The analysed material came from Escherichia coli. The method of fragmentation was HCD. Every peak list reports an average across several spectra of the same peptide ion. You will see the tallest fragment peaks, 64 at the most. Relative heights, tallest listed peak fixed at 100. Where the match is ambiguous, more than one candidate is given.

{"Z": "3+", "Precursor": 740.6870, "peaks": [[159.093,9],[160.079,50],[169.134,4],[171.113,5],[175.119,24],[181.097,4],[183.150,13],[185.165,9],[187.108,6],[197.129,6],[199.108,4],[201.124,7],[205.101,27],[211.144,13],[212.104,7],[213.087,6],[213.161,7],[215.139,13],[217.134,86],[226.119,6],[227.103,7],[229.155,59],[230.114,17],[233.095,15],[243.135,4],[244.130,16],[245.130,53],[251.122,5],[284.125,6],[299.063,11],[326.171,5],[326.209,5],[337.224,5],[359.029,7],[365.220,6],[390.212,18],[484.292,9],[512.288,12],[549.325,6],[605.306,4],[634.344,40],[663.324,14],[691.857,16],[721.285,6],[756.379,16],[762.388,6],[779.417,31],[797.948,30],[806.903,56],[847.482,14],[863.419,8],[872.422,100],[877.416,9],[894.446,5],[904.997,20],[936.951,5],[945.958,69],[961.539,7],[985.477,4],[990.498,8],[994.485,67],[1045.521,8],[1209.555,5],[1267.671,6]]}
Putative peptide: MTPFMTEDFLLDTEFARR
Probability correct: 99%
Modified residues: none
Elemental formula: C99H150N24O30S2
Calculated monoisotopic mass: 2219.0391 Da
Bonds covered: 11 of 17
Protein: Uronate isomerase (uxaC, P0A8G3)
Position in protein: 1-18
Order not fixed by the main ion series: M1-T2, F9-L11, T13-E14, F15-R17
Fragment matches: 171.113 is int. TP-CO, 175.119 is y1, 181.097 is int. TP-H2O, 199.108 is int. TP, 205.101 is a2, 217.134 is int. PF-CO, 233.095 is b2, 245.130 is int. PF, 390.212 is y6++, 549.325 is y4, 634.344 is y10++, 663.324 is y16+++, 691.857 is y11++, 721.285 is int. PFMTED, 756.379 is y12++, 762.388 is y6-NH3, 779.417 is y6, 806.903 is y13++, 863.419 is y14-H2O++, 872.422 is y14++, 877.416 is y7-NH3, 894.446 is y7, 936.951 is y15-H2O++, 945.958 is y15++, 985.477 is y16-H2O++, 990.498 is y8-NH3, 994.485 is y16++, 1267.671 is y10